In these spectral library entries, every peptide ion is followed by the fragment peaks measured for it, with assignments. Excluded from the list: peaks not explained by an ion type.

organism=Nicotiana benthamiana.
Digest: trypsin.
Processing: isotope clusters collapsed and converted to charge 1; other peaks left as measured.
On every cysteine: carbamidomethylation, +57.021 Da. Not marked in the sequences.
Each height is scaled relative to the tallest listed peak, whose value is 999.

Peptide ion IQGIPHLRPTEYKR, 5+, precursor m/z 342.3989
101.071 54 imm(Q)
110.072 181 imm(H)
136.076 999 imm(Y)
143.118 306 int GI-CO
171.113 42 int GI
175.119 314 y1
207.124 57 int PH-CO
233.642 143 y3++
235.119 164 int PH
303.213 84 y2
466.277 75 y3
793.420 84 y6
949.522 46 y7
1062.604 605 y8
1182.639 53 y9-NH3
1199.663 934 y9
1296.716 562 y10
1577.866 33 y13-NH3
Estimated probability: 99%

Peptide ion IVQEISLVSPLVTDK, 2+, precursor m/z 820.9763
101.071 395 imm(Q)
129.102 281 y1-H2O
130.086 182 y1-NH3
147.113 344 y1
185.165 388 a2
213.160 311 b2
280.165 102 int SPL-H2O
298.176 105 int SPL
341.218 344 b3
357.176 160 int VQE
363.187 347 y3
371.192 256 int QEI
397.244 120 int LVSP
458.223 116 int QEIS
470.261 476 b4
526.288 101 int PLVTD
652.367 117 b6-H2O
672.393 567 y6
759.424 724 y7
858.493 563 y8
971.578 115 y9
1058.610 999 y10
1171.693 340 y11
1300.734 180 y12
1410.784 106 y13-H2O
Estimated probability: 99%

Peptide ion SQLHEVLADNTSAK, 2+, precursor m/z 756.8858
110.072 258 imm(H)
129.102 120 y1-H2O
130.086 62 y1-NH3
147.113 125 y1
199.071 27 b2-NH3
216.098 330 b2
218.150 81 y2
223.155 26 int LH-CO
239.114 17 int HE-CO
251.150 60 int LH
267.109 89 int HE
305.182 103 y3
329.181 55 b3
366.177 27 int HEV
380.192 40 int LHE
406.229 50 y4
438.246 100 a4
466.241 191 b4
479.261 34 int LHEV
520.272 142 y5
567.289 40 a5
595.283 267 b5
635.299 74 y6
666.356 29 a6
694.352 202 b6
706.336 203 y7
807.435 120 b7
819.421 269 y8
878.473 70 b8
918.489 326 y9
993.500 87 b9
1029.520 51 y10-H2O
1047.531 433 y10
1107.543 33 b10
1184.590 498 y11
1208.589 26 b11
1297.675 155 y12
1512.766 999 prec
Estimated probability: 99%

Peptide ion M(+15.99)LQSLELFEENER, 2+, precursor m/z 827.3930
101.071 273 imm(Q)
102.055 41 imm(E)
120.081 64 imm(F)
175.119 207 y1
197.128 84 b2-CH4SO
216.098 41 int QS
233.132 752 a2
243.134 42 int LE
261.126 362 b2
304.161 46 y2
325.187 249 b3-CH4SO
371.175 80 b3-H2O
389.185 518 b3
412.219 85 b4-CH4SO
418.204 166 y3
458.207 115 b4-H2O
476.217 107 b4
547.247 214 y4
571.290 44 b5-H2O
676.289 342 y5
718.343 45 b6
823.357 687 y6
936.442 659 y7
1047.473 97 y8-H2O
1065.484 908 y8
1178.568 383 y9
1247.585 69 y10-H2O
1265.600 999 y10
1375.648 115 y11-H2O
1376.635 255 y11-NH3
1393.657 440 y11
Estimated probability: 99%

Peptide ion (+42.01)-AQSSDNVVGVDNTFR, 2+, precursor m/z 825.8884
101.071 211 imm(Q)
114.055 138 b1
120.081 127 imm(F)
175.119 101 y1
198.087 46 int QS-H2O
214.118 65 a2
216.098 54 int QS
230.077 26 int DN
242.113 347 b2
301.150 22 a3
311.135 139 b3-H2O
322.187 43 y2
329.145 155 b3
398.166 143 b4-H2O
404.141 62 int SSDN
416.177 54 b4
418.156 23 int QSSD
503.210 76 a5
513.192 66 b5-H2O
520.252 24 y4-NH3
531.204 34 b5
537.278 270 y4
645.247 107 b6
652.304 418 y5
726.305 33 b7-H2O
744.316 440 b7
751.375 48 y6
791.369 37 y7-NH3
808.394 975 y7
890.435 40 y8-NH3
907.463 999 y8
1006.531 145 y9
1120.574 174 y10
1235.601 174 y11
1322.632 121 y12
1392.636 26 y13-NH3
1409.666 164 y13
Estimated probability: 99%